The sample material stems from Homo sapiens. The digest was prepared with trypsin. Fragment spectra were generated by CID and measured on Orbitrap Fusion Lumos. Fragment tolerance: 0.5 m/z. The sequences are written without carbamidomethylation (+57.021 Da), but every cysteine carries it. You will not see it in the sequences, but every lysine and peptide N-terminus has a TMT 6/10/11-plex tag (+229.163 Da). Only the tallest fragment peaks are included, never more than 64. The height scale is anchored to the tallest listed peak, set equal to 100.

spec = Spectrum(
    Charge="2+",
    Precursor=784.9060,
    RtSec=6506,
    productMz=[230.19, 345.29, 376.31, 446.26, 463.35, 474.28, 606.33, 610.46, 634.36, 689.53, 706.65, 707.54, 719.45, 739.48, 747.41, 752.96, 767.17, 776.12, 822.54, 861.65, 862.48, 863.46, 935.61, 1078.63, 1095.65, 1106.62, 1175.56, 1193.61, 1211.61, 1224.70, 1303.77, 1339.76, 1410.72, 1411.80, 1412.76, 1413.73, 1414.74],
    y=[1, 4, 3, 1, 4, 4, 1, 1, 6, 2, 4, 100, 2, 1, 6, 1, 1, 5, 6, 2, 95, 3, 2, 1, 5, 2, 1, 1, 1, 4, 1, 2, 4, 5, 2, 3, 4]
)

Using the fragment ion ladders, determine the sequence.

Neutral precursor mass: 1567.797 Da, from m/z 784.9060 at charge 2+.

y ladder as read from the C-terminus, with water plus a proton (19.018) as the base:
y1 376.31: +357.29 = K(+229.16)
y2 463.35: +87.04 = S
y3 610.46: +147.11 = F
y4 707.54: +97.08 = P
y5 822.54: +115.00 = D
y6 935.61: +113.07 = L/I
y7 1095.65: +160.04 = C(+57.02)
y8 1224.70: +129.05 = E
Subtracting the last y ion from MH+: 344.10 = D with the terminal +229.16

Start at 1.007 (a proton) and follow the b series from the N-terminus:
b1 345.29: +344.28 = D with the terminal +229.16
b2 474.28: +128.99 = E
b3 634.36: +160.08 = C(+57.02)
b4 747.41: +113.05 = L/I
b5 862.48: +115.07 = D
b7 1106.62: +244.14 = a gap (could be D + E, or F + P, or L/I + M, or M(+15.99) + P, in either order)
b8 1193.61: +86.99 = S
Difference between MH+ less water and the last b ion: 357.18 = K(+229.16)

Assigned peptide DECIDPFSK, theoretical mass 1567.796 Da. The mass differences alone cannot distinguish L from I.

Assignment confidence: confident
Fragment assignments:
mz,ion
376.31,y1+
463.35,y2+
610.46,y3+
707.54,y4+
822.54,y5+
935.61,y6+
1095.65,y7+
1224.70,y8+
345.29,b1+
474.28,b2+
634.36,b3+
747.41,b4+
862.48,b5+
1106.62,b7+
1193.61,b8+
689.53,y4-H2O+
1175.56,b8-H2O+
606.33,a3+
719.45,a4+
776.12,prec-H2O++
863.46,b5+ M+1